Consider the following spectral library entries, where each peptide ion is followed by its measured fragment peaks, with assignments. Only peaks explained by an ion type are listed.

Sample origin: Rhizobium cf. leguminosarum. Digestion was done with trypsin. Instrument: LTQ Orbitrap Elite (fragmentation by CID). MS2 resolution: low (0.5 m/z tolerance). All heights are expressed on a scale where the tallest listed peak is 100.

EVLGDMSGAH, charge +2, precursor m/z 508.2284
(200.86, 13) "a2"
(210.91, 6) "b2-H2O"
(226.91, 11) "y2"
(228.93, 13) "b2"
(283.84, 15) "y3"
(324.02, 22) "b3-H2O"
(371.01, 43) "y4"
(371.97, 5) "y4 M+1"
(380.99, 8) "b4-H2O"
(394.07, 100) "y8++"
(484.09, 13) "y5-H2O"
(496.13, 29) "b5-H2O"
(497.09, 8) "b5-H2O M+1"
(499.10, 24) "p-H2O++"
(502.05, 23) "y5"
(503.02, 4) "y5 M+1"
(617.18, 20) "y6"
(618.15, 8) "y6 M+1"
(627.15, 14) "b6-H2O"
(656.17, 5) "y7-H2O"
(674.18, 76) "y7"
(675.16, 18) "y7 M+1"
(714.21, 10) "b7-H2O"
(787.26, 42) "y8"
Confidence in the match: secure

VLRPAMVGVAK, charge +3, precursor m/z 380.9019
(184.97, 17) "a2 or b3++"
(212.92, 9) "b2"
(236.94, 25) "y5++"
(268.91, 12) "b5++"
(317.01, 8) "y3"
(334.57, 43) "b6++"
(374.15, 100) "y4"
(375.02, 16) "y4 M+1"
(386.60, 3) "y8++"
(412.65, 7) "b8++"
(462.23, 5) "b9++"
(464.65, 97) "y9++"
(473.19, 49) "y5"
(474.16, 9) "y5 M+1"
(521.25, 94) "y10++"
(537.21, 19) "b5"
(538.18, 9) "b5 M+1"
(604.18, 5) "y6"
(668.27, 56) "b6"
(669.28, 17) "b6 M+1"
(767.36, 3) "b7"
Confidence in the match: secure

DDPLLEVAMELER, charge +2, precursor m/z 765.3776
(303.91, 15) "y2"
(412.99, 5) "a4"
(417.10, 15) "y3"
(440.98, 12) "b4"
(528.07, 5) "y4-H2O"
(546.15, 33) "y4"
(547.09, 8) "y4 M+1"
(554.04, 35) "b5"
(555.05, 8) "b5 M+1"
(650.18, 100) "y11++"
(659.17, 7) "y5-H2O"
(665.24, 4) "b6-H2O"
(677.18, 67) "y5"
(678.13, 17) "y5 M+1"
(683.16, 36) "b6"
(684.06, 5) "b6 M+1"
(707.91, 3) "y12++"
(730.13, 6) "y6-H2O"
(748.18, 63) "y6"
(749.12, 16) "y6 M+1"
(782.25, 44) "b7"
(783.14, 11) "b7 M+1"
(829.27, 4) "y7-H2O"
(847.22, 53) "y7"
(848.28, 10) "y7 M+1"
(853.22, 60) "b8"
(854.25, 11) "b8 M+1"
(958.22, 8) "y8-H2O"
(966.28, 4) "b9-H2O"
(976.34, 68) "y8"
(977.35, 19) "y8 M+1"
(984.29, 36) "b9"
(985.34, 10) "b9 M+1"
(1089.36, 32) "y9"
(1090.32, 10) "y9 M+1"
(1113.36, 16) "b10"
(1114.29, 6) "b10 M+1"
(1226.38, 19) "b11"
(1227.41, 9) "b11 M+1"
(1355.40, 12) "b12"
(1356.41, 6) "b12 M+1"
Confidence in the match: secure

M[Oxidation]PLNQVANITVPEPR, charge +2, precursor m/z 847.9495
(271.97, 15) "y2"
(498.17, 100) "y4"
(499.08, 11) "y4 M+1"
(597.24, 18) "y5"
(600.19, 16) "b5"
(601.16, 6) "b5 M+1"
(682.21, 6) "b6-NH3"
(698.27, 25) "y6"
(699.26, 17) "b6"
(742.28, 8) "a7"
(770.27, 6) "b7"
(811.34, 10) "y7"
(812.27, 6) "y7 M+1"
(838.77, 14) "p-H2O++"
(925.43, 12) "y8"
(980.36, 10) "b9-NH3"
(996.46, 30) "y9"
(1080.46, 5) "b10-H2O"
(1095.47, 27) "y10"
(1096.48, 11) "y10 M+1"
(1098.52, 8) "b10"
(1179.54, 24) "b11-H2O"
(1180.54, 28) "b11-NH3"
(1181.57, 5) "b11-NH3 M+1"
(1197.54, 36) "b11"
(1198.54, 14) "b11 M+1"
(1223.53, 10) "y11"
(1337.64, 21) "y12"
(1338.56, 10) "y12 M+1"
(1423.73, 5) "b13"
Confidence in the match: secure

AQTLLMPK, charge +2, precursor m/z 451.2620
(182.90, 5) "b2-NH3"
(199.82, 10) "b2"
(243.92, 7) "y2"
(300.87, 2) "b3"
(375.01, 7) "y3"
(376.01, 2) "y3 M+1"
(396.00, 2) "b4-H2O"
(442.09, 100) "p-H2O++"
(488.10, 4) "y4"
(489.09, 1) "y4 M+1"
(509.12, 2) "b5-H2O"
(527.10, 3) "b5"
(528.19, 1) "b5 M+1"
(601.19, 8) "y5"
(602.11, 2) "y5 M+1"
(640.24, 3) "b6-H2O"
(658.18, 6) "b6"
(659.03, 2) "b6 M+1"
(702.21, 38) "y6"
(703.27, 13) "y6 M+1"
Confidence in the match: secure

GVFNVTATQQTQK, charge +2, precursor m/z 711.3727
(376.02, 10) "y3"
(418.08, 5) "b4"
(500.15, 23) "b5-NH3"
(501.19, 6) "b5-NH3 M+1"
(504.16, 15) "y4"
(517.17, 23) "b5"
(600.12, 4) "b6-H2O"
(601.18, 11) "b6-NH3"
(602.09, 4) "b6-NH3 M+1"
(615.18, 4) "y5-NH3"
(618.19, 7) "b6"
(632.18, 16) "y5"
(633.20, 24) "y11++"
(671.21, 9) "b7-H2O"
(672.21, 13) "b7-NH3"
(689.18, 19) "b7"
(690.26, 3) "b7 M+1"
(702.26, 34) "p-H2O++"
(733.28, 37) "y6"
(734.28, 6) "y6 M+1"
(772.20, 6) "b8-H2O"
(786.33, 4) "y7-H2O"
(790.36, 6) "b8"
(804.35, 27) "y7"
(805.24, 6) "y7 M+1"
(887.34, 10) "y8-H2O"
(901.35, 4) "b9-NH3"
(905.37, 100) "y8"
(906.36, 20) "y8 M+1"
(918.38, 7) "b9"
(919.35, 3) "b9 M+1"
(1004.40, 9) "y9"
(1029.44, 4) "b10-NH3"
(1046.40, 10) "b10"
(1118.48, 7) "y10"
(1147.49, 3) "b11"
(1258.56, 5) "b12-NH3"
(1275.57, 9) "b12"
(1276.47, 4) "b12 M+1"
Confidence in the match: secure